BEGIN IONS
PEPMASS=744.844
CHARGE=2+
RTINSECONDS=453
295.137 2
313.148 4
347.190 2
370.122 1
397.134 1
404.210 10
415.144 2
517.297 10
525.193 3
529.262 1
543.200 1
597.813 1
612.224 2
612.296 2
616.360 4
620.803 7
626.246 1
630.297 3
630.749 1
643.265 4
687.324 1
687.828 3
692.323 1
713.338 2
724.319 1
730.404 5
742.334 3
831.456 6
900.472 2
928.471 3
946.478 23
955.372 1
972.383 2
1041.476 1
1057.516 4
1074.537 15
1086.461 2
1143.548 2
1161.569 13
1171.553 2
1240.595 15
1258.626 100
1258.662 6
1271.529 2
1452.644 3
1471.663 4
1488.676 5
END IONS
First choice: (pyro)-QDTSQSPSSGLSQAL
Est. probability: 60%
Not ruled out: none of these, 40%
Fragment ions:
295.137,int. QSP-H2O
313.148,int. QSP
397.134,b4-H2O
415.144,b4
525.193,b5-H2O
529.262,int. PSSGLS
543.200,b5
612.224,b6-H2O
928.471,y10-H2O
946.478,y10
1057.516,y11-NH3
1074.537,y11
1143.548,y12-H2O
1161.569,y12
1488.676,precursor

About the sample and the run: For digestion, trypsin was used.